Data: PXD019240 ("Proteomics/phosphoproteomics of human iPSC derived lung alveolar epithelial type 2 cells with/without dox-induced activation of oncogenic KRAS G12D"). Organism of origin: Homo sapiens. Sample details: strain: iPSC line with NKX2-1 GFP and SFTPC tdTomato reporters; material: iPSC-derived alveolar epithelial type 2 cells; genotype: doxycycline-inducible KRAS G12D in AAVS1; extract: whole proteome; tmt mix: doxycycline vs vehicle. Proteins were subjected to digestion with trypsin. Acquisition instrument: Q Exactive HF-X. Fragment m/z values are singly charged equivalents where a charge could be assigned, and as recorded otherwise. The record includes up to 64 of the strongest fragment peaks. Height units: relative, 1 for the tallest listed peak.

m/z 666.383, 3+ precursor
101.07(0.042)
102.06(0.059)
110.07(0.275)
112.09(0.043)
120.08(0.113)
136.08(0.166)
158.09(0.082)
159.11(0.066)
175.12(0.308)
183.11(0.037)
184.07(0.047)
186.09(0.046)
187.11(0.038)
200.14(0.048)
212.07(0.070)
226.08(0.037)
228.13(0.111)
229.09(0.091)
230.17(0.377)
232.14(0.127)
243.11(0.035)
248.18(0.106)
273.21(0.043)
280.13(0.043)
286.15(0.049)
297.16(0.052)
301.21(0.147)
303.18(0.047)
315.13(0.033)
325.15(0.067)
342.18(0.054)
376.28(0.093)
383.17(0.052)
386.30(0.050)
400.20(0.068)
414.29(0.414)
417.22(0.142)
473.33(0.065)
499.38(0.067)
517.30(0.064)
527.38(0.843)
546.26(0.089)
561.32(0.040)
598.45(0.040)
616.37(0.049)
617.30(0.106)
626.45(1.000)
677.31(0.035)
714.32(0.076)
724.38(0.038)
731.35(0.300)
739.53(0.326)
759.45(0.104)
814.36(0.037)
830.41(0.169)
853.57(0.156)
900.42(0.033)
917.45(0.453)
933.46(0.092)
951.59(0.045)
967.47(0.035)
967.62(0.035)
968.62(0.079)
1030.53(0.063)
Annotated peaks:
- 175.12: y1+
- 303.18: y2+
- 417.22: y3+
- 546.26: y4+
- 617.30: y5+
- 731.35: y6+
- 830.41: y7+
- 917.45: y8+
- 1030.53: y9+
- 301.21: b1+
- 414.29: b2+
- 527.38: b3+
- 626.45: b4+
- 739.53: b5+
- 853.57: b6+
- 967.62: b7+
- 158.09: y1-NH3+
- 286.15: y2-NH3+
- 400.20: y3-NH3+
- 714.32: y6-NH3+
- 900.42: y8-NH3+
- 273.21: a1+
- 386.30: a2+
- 499.38: a3+
- 598.45: a4+
- 159.11: int SV-CO
- 186.09: int NA
- 187.11: int SV
- 200.14: int LN-CO
- 228.13: int LN
- 229.09: int NN
- 243.11: int NQ
- 315.13: int NAE
- 342.18: int LNN
- 101.07: imm Q
- 102.06: imm E
- 112.09: imm R-NH3
- 230.17: cleaved tag
Proposed peptide: (+229.16)-ALIVLNNLSVNAENQR
Confidence: 0.99
Share of listed intensity explained: 76%
Bond coverage: 15 of 15
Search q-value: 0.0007